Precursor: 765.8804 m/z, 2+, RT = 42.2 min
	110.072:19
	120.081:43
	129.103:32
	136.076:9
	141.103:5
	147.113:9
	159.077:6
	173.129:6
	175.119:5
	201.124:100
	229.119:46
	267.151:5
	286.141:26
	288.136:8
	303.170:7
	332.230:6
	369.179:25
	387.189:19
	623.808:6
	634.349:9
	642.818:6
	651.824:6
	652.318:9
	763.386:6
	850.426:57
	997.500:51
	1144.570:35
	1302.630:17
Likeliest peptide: DLGTFFSESTNGKK [confident]
Elemental formula: C67H103N17O24
Monoisotopic mass: 1529.7362 Da
Error: +6.6 ppm
Backbone bonds with an ion: 9 of 13
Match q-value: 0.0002
Protein: Tubulin alpha chain (tubA, P32255)
Residues: 53-66
Organism: Dictyostelium discoideum
Precursor neutral mass: 1529.746 Da
Peak labels:
147.113  y1 +K
332.230  y3 +GK
634.349  y6 +STN
763.386  y7 +E
850.426  y8 +S
997.500  y9 +F
1144.570  y10 +F
1302.630  y12 +GT
651.824  y12^2+
229.119  b2 +DL
286.141  b3 +G
387.189  b4 +T
129.103  y1-H2O
642.818  y12-H2O^2+
369.179  b4-H2O
201.124  a2
159.077  internal GT
120.081  F immonium

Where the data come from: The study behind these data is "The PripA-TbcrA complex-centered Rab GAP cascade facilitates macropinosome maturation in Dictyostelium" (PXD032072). Taxon: Dictyostelium discoideum. The study identifies the PripA-TbcrA complex acting as a Rab GAP cascade during macropinosome maturation in Dictyostelium. Proteins bound to PripA-GFP were pulled down with anti-GFP beads, separated by SDS-PAGE, and each lane was cut into three slices for LC-MS/MS. Peptides were produced with trypsin as the protease. MS/MS on Q Exactive, fragmentation by HCD.